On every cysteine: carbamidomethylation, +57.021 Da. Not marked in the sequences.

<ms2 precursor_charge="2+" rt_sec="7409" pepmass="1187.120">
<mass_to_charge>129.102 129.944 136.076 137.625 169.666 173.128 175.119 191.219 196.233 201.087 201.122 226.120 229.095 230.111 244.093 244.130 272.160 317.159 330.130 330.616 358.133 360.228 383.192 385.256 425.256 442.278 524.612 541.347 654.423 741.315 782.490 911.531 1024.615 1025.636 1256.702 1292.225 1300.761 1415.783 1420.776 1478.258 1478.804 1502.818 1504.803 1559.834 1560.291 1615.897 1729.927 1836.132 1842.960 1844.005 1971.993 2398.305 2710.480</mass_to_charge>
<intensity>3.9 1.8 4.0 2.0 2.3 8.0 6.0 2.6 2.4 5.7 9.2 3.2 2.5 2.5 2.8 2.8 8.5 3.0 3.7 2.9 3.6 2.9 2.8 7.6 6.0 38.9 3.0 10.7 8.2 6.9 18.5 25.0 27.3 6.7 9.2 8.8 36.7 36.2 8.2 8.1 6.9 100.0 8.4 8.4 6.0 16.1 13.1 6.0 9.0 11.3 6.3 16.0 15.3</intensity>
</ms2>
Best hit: SIAEENNLSDLYLEQLVGPLR (almost certain, 99%)
Mods: none
Explained intensity: 71%
Cleavages seen: 16 of 20
Peak labels:
y(1): 175.119
y(3): 385.256
y(4): 442.278
y(5): 541.347
y(6): 654.423
y(7): 782.490
y(8): 911.531
y(9): 1024.615
y(11): 1300.761
y(12): 1415.783
y(13): 1502.818
y(14): 1615.897
y(15): 1729.927
y(16): 1844.005
b(2): 201.122
b(3): 272.160
y(4)-NH3: 425.256
b(4)-H2O: 383.192
a(2): 173.128
internal AE: 201.087
internal NN: 229.095
internal EN: 244.093
internal AEE: 330.130
internal ENN: 358.133
Imm-Y: 136.076

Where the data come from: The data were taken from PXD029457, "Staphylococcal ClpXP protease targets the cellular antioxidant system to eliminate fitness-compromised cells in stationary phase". The sample was sourced from Staphylococcus aureus. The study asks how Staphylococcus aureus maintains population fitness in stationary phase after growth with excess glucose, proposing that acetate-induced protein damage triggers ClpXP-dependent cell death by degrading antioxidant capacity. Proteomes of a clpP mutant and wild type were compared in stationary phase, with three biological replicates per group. Digestion protease: trypsin. Note that the instrument was Orbitrap Fusion Lumos.